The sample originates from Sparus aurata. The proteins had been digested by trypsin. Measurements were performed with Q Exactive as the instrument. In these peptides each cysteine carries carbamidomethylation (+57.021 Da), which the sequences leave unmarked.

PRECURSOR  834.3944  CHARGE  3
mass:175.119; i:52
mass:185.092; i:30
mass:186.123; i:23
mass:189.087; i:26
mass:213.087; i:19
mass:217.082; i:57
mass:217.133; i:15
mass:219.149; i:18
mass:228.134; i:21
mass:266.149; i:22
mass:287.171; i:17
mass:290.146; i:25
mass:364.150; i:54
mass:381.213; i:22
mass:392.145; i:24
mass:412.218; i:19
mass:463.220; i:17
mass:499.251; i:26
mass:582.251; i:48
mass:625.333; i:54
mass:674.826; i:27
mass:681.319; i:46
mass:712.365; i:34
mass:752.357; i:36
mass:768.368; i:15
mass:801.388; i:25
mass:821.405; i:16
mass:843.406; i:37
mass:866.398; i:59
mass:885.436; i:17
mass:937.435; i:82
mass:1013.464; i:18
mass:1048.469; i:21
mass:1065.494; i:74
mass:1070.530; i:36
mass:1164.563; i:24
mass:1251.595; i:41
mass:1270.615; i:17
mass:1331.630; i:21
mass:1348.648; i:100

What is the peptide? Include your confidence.
SEFVEDFIWPSVQANAVYEDR - 0.99

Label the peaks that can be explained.
y1 175.119, int. PS 185.092, a2 189.087, b2 217.082, int. VQ 228.134, y2 290.146, b3 364.150, int. EDF 392.145, int. PSVQ 412.218, b4 463.220, y4 582.251, y12^2+ 674.826, y5 681.319, y6 752.357, y7 866.398, y8 937.435, y9-NH3 1048.469, y9 1065.494, y10 1164.563, y11 1251.595, y12-NH3 1331.630, y12 1348.648
Probable second peptide in the scan: TGKPDPGEVFRDPPFQFNTMNLMSPFSFK/4 at m/z 833.65, with b3 287.171, y3 381.213, b5 499.251, y5 625.333, y6 712.365, y7 843.406, y9 1070.530